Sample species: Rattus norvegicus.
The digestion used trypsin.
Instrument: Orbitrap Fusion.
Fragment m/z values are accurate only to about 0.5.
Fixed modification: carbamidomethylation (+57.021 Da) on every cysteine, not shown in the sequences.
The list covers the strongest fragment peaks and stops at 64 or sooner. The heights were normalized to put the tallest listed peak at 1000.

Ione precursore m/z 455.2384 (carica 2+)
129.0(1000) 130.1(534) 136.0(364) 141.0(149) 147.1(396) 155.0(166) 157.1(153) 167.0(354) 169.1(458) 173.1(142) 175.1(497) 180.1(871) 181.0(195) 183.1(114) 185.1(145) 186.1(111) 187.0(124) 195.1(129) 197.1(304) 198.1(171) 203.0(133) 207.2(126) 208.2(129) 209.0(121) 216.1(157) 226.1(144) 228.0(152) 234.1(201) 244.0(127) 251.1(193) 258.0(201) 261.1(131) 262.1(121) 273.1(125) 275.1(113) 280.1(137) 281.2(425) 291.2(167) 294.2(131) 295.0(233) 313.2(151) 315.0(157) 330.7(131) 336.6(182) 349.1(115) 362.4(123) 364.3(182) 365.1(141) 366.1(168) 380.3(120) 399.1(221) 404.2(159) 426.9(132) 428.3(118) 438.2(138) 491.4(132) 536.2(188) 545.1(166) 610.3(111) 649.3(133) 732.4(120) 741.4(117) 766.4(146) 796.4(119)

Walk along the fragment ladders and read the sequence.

At charge 2+, a precursor m/z of 455.2384 gives a neutral mass of 908.462 Da.

y ions, from the C-terminus, starting at water plus a proton (19.018):
y1 147.1: +128.1 = K/Q
y2 234.1: +87.0 = S
y3 291.2: +57.1 = G
y4 404.2: +113.0 = L/I
y5 491.4: +87.2 = S
y7 649.3: +157.9 = a mass that would fit A + S, or G + T
y8 796.4: +147.1 = maybe F, or M(+15.99)
Subtract the last y ion from the whole peptide (MH+): 113.1 = L/I

From these steps alone: L<gap 147.1><gap 157.9>SLGS(K/Q). Each L may be isoleucine.

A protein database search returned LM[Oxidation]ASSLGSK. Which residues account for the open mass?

147.1 Da is M[Oxidation], whose residues add up to 147.035.
157.9 Da is AS, whose residues add up to 158.069.
Its calculated mass is 908.464 Da, and the precursor gives 908.462.

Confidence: very high
Fragment ions: 129.0 (y1-H2O), 147.1 (y1), 216.1 (y2-H2O), 234.1 (y2), 261.1 (b2), 291.2 (y3), 404.2 (y4), 491.4 (y5), 649.3 (y7), 796.4 (y8)